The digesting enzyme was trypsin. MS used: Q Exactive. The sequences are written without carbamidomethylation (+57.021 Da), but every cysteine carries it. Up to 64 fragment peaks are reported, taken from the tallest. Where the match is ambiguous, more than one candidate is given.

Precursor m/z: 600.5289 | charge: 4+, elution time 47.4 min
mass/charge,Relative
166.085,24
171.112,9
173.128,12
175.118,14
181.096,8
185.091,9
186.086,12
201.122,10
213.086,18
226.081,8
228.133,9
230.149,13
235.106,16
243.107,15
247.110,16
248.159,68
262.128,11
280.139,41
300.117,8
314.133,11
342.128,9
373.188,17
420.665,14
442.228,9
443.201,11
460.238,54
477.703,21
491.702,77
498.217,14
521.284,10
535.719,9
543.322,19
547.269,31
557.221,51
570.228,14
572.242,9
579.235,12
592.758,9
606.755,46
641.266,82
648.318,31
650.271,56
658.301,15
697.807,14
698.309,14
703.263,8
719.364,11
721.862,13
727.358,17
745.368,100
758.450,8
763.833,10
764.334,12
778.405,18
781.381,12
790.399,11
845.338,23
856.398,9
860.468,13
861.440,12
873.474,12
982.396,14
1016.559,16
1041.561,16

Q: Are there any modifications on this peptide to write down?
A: No, there is none to report.

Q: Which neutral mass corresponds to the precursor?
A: Applying (m/z − 1.00728) × 4 yields 2398.086 Da.

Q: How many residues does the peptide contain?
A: 22 residues long.

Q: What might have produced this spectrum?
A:
- AAHYETGDHMVSLNQPTSPDTK | 99%

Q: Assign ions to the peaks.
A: 173.128 is int SL-CO, 185.091 is int SP, 201.122 is int SL, 213.086 is int PD, 228.133 is int LN, 230.149 is y2-H2O, 243.107 is int NQ, 248.159 is y2, 262.128 is b3-H2O, 280.139 is b3, 300.117 is int SPD, 314.133 is int PDT, 373.188 is y7++, 442.228 is y4-H2O, 443.201 is b4, 460.238 is y4, 491.702 is b9++, 498.217 is int PTSPD, 547.269 is y5, 557.221 is b10++, 572.242 is b5, 606.755 is b11++, 641.266 is b12-H2O++, 648.318 is y6, 650.271 is b12++, 697.807 is b13-H2O++, 698.309 is b13-H2O++ isotope, 727.358 is y7-H2O, 745.368 is y7, 763.833 is b14++, 764.334 is b14++ isotope, 845.338 is b8, 856.398 is y8-NH3, 982.396 is b9